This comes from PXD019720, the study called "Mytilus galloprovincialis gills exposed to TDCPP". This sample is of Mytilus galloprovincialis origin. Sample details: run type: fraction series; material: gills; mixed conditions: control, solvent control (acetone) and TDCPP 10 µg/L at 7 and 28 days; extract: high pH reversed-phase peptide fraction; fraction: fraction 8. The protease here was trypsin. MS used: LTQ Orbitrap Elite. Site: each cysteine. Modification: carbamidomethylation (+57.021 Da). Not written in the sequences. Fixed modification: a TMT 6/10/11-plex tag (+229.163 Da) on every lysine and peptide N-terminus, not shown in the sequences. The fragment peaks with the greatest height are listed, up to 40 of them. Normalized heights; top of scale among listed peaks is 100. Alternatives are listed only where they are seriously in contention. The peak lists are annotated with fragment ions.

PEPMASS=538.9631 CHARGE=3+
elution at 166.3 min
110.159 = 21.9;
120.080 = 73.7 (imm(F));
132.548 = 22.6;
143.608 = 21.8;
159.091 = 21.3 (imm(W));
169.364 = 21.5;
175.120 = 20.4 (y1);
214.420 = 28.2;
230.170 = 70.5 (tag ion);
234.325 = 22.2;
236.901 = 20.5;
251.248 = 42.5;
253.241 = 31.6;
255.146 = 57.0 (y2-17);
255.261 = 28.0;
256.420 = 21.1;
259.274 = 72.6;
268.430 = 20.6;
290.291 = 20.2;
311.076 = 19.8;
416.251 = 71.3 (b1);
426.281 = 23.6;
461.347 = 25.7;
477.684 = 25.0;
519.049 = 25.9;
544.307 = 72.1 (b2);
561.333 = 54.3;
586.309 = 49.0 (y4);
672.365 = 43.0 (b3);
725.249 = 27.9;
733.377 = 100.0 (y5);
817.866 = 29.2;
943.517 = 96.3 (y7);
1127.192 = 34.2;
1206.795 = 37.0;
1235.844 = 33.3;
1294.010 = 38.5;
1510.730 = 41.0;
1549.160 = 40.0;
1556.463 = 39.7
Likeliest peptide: WQQPLFWQPR
Match confidence: 99%
Next best: nothing close
PTMs: only the fixed ones
Elemental formula: C76[13C]4H112N19[15N]O16
Calculated mass: 1613.8670 Da
Organism: Mytilus galloprovincialis
Stretches of unproven order: P4-L5, W7-P9